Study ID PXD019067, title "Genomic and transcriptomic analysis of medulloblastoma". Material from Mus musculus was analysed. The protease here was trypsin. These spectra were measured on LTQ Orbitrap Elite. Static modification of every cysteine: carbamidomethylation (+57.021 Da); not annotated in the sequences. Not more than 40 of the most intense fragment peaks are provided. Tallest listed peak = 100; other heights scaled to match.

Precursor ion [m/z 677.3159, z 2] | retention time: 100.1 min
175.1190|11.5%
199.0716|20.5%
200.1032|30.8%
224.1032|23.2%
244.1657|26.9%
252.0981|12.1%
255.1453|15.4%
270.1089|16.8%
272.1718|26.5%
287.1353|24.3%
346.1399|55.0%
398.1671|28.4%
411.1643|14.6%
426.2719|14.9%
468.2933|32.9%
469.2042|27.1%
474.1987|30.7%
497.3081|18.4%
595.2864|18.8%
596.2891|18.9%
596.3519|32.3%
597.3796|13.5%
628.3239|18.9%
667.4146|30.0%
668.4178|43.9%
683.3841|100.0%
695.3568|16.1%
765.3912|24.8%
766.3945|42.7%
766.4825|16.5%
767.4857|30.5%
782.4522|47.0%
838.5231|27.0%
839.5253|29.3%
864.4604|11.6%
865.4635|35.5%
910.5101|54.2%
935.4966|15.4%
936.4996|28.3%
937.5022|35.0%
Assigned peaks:
m/z 175.1190: y1
m/z 255.1453: y2-NH3
m/z 272.1718: y2
m/z 346.1399: b3-H3PO4
m/z 468.2933: y4
m/z 474.1987: b4-H3PO4
m/z 596.3519: y6
m/z 628.3239: precursor-H3PO4^2
m/z 683.3841: y7
m/z 782.4522: y8
m/z 910.5101: y9
Best match: S(+79.97)FEQVSGAPVPR
Probability: 98%
Modified residues: phosphorylation on S1
Intensity explained: 38%
Precursor neutral mass: 1352.617 Da
Order not fixed by the main ion series: S1-E3, G7-A8, P9-V10